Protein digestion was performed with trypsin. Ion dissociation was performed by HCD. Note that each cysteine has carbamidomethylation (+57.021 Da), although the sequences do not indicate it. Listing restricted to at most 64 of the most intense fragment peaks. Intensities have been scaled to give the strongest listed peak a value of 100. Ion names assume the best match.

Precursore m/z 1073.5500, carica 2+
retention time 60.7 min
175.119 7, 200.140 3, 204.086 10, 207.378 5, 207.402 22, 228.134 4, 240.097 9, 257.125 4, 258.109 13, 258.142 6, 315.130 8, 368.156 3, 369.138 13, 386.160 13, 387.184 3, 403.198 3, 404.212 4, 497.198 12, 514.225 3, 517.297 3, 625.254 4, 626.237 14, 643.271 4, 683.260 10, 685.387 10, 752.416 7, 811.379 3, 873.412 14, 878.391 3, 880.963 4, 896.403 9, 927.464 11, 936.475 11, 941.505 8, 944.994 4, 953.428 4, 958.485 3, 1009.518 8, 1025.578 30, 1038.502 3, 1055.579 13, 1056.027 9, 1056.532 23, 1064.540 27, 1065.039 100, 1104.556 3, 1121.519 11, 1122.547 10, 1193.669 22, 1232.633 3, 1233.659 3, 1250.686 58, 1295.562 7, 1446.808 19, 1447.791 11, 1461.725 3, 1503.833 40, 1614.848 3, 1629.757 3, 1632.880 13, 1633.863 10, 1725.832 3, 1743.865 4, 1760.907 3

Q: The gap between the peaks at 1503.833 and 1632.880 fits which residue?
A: They sit 129.047 apart, and that matches glutamate (E) (residue mass 129.043).

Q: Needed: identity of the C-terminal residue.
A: Lysine [K].

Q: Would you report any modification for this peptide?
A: No reportable modification.

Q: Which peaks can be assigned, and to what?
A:
240.097 → b2-18
257.125 → int. QQ
258.109 → b2
258.142 → y2-18
315.130 → int. QEG
368.156 → b3-18
369.138 → b3-17
386.160 → b3
387.184 → y3-17
404.212 → y3
497.198 → b4-17
514.225 → b4
517.297 → y4
625.254 → b5-18
626.237 → b5-17
643.271 → b5
683.260 → b6-17
685.387 → y6
752.416 → y15(2+)
878.391 → b8-18
880.963 → y17(2+)
896.403 → b8
927.464 → b18-17(2+)
936.475 → y18-17(2+)
944.994 → y18(2+)
953.428 → b9
1009.518 → y19(2+)
1025.578 → y9
1064.540 → prec-18(2+)
1065.039 → prec-17(2+)
1121.519 → b11
1193.669 → y11
1233.659 → y12-17
1250.686 → y12
1446.808 → y14
1461.725 → b14
1503.833 → y15
1614.848 → y16-18
1632.880 → y16
1725.832 → b17-17
1760.907 → y17

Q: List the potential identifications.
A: QEQQEGPVGPAPSRPALQEK - very strong, 99%

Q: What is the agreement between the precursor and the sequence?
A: Calculation gives m/z 1073.5480, hence an error of +1.9 ppm.

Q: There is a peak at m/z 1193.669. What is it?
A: m/z 1193.669 is due to y11, that is, the last 11 residues (PAPSRPALQEK), charge 1+.

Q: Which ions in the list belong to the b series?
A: b2, b3, b4, b5, b8, b9, b11 and b14.